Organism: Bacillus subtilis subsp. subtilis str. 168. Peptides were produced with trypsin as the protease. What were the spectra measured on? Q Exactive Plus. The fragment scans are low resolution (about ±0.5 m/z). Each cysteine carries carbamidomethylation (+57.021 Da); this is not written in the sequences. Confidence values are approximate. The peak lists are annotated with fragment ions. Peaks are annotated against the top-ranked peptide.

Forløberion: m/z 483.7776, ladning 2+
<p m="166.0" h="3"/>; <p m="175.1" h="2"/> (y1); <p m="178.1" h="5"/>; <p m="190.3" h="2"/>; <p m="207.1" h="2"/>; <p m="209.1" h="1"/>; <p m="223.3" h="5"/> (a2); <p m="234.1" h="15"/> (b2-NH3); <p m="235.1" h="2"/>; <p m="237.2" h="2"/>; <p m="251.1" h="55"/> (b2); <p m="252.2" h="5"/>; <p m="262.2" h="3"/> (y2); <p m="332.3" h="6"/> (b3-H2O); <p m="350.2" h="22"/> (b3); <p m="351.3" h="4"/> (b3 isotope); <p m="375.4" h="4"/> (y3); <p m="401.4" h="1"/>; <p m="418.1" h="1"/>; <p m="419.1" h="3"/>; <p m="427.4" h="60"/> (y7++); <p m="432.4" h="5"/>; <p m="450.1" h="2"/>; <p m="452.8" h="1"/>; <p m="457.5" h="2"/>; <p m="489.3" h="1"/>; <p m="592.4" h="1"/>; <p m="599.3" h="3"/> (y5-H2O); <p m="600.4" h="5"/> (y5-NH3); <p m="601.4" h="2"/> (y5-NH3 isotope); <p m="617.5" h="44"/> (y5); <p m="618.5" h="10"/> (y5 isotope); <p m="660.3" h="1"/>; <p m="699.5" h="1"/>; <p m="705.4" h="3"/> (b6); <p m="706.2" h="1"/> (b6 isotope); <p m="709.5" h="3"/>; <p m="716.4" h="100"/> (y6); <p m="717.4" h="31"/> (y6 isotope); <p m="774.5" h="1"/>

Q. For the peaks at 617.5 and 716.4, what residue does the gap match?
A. A residue mass of 99.1, that of valine (V), matches the observed gap of 98.9.

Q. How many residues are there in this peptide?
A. It contains 8 residues.

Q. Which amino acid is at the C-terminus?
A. Arginine, symbol R.

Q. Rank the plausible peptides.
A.
1. LHVQNISR - almost certain, 99%

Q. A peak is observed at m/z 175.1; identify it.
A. That's y1 at m/z 175.1, in other words the last residue (R), charge 1+.

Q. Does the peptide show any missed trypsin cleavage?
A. Zero.

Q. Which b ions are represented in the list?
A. b2, b3 and b6.